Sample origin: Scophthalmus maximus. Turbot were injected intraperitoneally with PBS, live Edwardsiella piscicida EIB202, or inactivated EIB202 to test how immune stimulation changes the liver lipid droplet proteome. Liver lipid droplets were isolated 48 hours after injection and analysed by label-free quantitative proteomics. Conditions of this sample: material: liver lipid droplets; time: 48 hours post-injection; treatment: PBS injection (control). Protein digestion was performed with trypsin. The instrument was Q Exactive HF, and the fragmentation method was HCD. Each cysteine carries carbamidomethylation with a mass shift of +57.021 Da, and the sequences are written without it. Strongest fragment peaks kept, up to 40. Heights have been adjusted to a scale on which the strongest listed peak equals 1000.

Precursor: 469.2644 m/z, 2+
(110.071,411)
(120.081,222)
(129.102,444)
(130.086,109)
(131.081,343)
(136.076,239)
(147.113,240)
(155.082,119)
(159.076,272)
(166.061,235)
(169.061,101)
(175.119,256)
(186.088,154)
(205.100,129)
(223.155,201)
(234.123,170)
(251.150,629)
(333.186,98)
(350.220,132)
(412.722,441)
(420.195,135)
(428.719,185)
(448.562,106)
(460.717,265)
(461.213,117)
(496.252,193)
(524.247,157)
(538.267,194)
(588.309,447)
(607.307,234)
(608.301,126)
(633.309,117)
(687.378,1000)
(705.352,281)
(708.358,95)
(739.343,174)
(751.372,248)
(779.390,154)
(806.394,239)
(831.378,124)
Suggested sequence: LHVANVER, very likely
Modifications: none
Formula: C40H68N14O12
Calculated mass: 936.5141 Da
Neutral mass: 936.514 Da
Peak assignments:
175.119 → y1
588.309 → y5
687.378 → y6
412.722 → y7^2+
251.150 → b2
350.220 → b3
223.155 → a2
110.071 → H immonium